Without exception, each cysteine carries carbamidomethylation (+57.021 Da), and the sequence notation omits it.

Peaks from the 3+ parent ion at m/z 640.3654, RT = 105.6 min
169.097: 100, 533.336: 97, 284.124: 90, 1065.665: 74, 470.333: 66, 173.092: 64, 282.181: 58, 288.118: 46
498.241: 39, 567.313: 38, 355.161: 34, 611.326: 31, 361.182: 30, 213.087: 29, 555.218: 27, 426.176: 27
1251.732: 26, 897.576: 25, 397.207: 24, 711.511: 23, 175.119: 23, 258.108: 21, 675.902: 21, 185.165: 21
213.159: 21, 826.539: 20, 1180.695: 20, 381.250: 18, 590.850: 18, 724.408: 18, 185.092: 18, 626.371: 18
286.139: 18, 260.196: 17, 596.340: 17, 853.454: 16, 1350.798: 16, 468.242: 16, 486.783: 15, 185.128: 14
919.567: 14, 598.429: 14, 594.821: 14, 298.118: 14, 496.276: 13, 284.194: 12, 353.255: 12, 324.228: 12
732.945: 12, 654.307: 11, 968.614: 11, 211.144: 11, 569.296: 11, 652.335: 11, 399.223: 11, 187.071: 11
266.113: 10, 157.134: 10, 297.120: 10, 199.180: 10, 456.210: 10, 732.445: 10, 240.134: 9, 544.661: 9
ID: TADPAIVADPAADLKPLLK
Certainty: 99%
Mods: none
Monoisotopic mass: 1918.0775 Da
Matched intensity: 64%
Protein match: Pyridine nucleotide-disulfide oxidoreductase family protein (SPO3737, Q5LM27)
Protein positions: 384-402
Organism: Ruegeria pomeroyi
Order not shown by the fragments: T1-A2, P4-A5, P16-L17, L18-K19
Assignments:
260.196 y_2
470.333 y_4
598.429 y_5
711.511 y_6
826.539 y_7
897.576 y_8
968.614 y_9
1065.665 y_10
533.336 y_10++
1180.695 y_11
590.850 y_11++
1251.732 y_12
626.371 y_12++
1350.798 y_13
675.902 y_13++
732.445 y_14++
544.661 y_16+++
173.092 b_2
288.118 b_3
456.210 b_5
569.296 b_6
240.134 internal PAA
258.108 internal AAD
282.181 internal PAI
284.124 internal ADP
284.194 internal AIV
286.139 internal VAD
324.228 internal PLL
355.161 internal ADPA
381.250 internal PAIV
397.207 internal DPAI
399.223 internal IVAD
468.242 internal PAADL
567.313 internal PAIVAD
596.340 internal PAADLK
732.945 y_14++ isotope

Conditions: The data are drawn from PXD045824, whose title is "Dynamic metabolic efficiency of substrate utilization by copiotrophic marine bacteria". Organisms in this study: Alteromonas macleodii and Ruegeria pomeroyi DSS-3. Sample details: strain: DSS-3; material: cells; medium: acetate. Digestion was done with trypsin. Acquisition was done on Orbitrap Fusion.